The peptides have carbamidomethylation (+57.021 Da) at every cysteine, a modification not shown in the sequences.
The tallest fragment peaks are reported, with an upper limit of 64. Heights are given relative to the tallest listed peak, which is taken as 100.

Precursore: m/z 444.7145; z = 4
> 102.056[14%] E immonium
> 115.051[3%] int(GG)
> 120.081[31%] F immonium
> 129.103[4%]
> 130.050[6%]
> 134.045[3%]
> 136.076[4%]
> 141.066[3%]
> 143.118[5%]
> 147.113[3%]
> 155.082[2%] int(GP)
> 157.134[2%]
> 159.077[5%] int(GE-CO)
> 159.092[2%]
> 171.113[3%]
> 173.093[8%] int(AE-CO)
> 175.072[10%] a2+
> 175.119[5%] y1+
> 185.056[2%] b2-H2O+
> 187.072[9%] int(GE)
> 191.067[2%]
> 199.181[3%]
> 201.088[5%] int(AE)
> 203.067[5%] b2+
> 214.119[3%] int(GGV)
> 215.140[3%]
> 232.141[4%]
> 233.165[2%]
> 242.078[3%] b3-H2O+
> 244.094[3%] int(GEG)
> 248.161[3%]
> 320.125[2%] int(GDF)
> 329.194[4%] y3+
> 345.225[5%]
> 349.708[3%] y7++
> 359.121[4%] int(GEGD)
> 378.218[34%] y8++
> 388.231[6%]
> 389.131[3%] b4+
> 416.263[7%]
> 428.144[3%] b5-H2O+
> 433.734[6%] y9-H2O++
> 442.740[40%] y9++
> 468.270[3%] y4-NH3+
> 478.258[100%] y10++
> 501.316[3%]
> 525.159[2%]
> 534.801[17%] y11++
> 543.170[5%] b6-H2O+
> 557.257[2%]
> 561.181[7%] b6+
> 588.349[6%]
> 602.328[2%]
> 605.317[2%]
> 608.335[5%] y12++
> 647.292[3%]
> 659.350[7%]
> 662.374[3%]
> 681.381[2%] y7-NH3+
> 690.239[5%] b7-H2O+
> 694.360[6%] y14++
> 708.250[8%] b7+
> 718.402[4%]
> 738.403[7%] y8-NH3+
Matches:
1. DSGEGDFLAEGGGVRGPR (0.99)
Elemental formula: C73H114N24O28 | Bonds covered: 10 of 17 | Protein: Fibrinogen alpha chain (FGA, P02671) | Precursor neutral mass: 1774.829 Da | Residues whose order the peaks leave open: D1-S2, G3-E4, G5-D6, G12-R15, G16-P17

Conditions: The sample material stems from Homo sapiens. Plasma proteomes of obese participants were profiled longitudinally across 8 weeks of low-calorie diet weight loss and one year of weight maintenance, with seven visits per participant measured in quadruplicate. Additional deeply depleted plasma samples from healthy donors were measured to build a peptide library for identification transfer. Sample details: material: blood plasma; clinical group: obesity; extract: undepleted plasma digest. Which fragmentation method? HCD.